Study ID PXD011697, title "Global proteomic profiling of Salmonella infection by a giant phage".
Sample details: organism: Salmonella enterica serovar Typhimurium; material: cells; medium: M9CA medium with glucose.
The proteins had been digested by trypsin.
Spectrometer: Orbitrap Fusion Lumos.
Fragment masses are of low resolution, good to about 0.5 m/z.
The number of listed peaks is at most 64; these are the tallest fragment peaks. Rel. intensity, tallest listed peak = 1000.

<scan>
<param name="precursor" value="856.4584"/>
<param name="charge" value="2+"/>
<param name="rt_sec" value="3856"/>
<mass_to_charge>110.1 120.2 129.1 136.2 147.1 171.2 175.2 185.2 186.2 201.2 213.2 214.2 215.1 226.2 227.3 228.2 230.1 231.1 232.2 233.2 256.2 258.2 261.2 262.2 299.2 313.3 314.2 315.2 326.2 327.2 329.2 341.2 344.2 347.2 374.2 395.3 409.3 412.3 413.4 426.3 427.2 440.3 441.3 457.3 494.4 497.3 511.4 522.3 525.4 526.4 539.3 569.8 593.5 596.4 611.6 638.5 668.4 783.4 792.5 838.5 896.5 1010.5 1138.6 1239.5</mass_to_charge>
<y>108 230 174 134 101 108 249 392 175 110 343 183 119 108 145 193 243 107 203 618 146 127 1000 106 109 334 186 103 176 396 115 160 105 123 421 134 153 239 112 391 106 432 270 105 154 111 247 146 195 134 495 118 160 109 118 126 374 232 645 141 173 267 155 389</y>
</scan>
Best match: FLLVTQNIDNLHER
Reliability: confident, 99%
Intensity explained: 31%
Cleavages seen: 10 of 13
Measured neutral mass: 1710.902 Da
Assignments: 110.1: imm H; 175.2: y1; 233.2: a2; 261.2: b2; 374.2: b3; 441.3: y3; 569.8: y9^2; 668.4: y5; 783.4: y6; 896.5: y7; 1010.5: y8; 1138.6: y9; 1239.5: y10